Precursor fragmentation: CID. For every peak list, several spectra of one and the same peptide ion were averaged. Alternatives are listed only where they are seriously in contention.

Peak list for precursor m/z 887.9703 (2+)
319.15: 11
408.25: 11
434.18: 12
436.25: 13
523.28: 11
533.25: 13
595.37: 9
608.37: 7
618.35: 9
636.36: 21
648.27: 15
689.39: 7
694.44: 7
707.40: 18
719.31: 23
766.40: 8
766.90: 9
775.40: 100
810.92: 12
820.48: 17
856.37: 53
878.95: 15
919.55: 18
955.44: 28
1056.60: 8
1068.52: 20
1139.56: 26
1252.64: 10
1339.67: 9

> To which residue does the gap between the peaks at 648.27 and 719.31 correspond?
Gap of 71.04 observed, consistent with residue mass 71.04 for alanine (A).

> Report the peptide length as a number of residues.
The peptide is 18 residues long.

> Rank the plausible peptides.
GPAPLSLALVHADVDDGK, 0.99

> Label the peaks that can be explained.
y3 (319.15); y4 (434.18); y5 (533.25); y6 (648.27); y7 (719.31); y8 (856.37); y9 (955.44); y10 (1068.52); y11 (1139.56); y12 (1252.64); y13 (1339.67); y15^2+ (775.40); y16^2+ (810.92); b5 (436.25); b6 (523.28); b7 (636.36); b8 (707.40); b9 (820.48); b10 (919.55); b11 (1056.60); y15-H2O^2+ (766.40); b7-H2O (618.35); b8-H2O (689.39); a5 (408.25); a7 (608.37); parent-H2O^2+ (878.95); internal PLSLAL (595.37); y15-H2O^2+ isotope (766.90)

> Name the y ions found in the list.
y3, y4, y5, y6, y7, y8, y9, y10, y11, y12, y13, y15 and y16.

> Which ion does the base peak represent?
m/z 775.40 is y15^2+: the last 15 residues (PLSLALVHADVDDGK), charge 2+.

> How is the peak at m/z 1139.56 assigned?
The annotation at m/z 1139.56 is y11, which stands for the last 11 residues (ALVHADVDDGK), charge 1+.

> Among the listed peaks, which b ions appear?
b5, b6, b7, b8, b9, b10 and b11.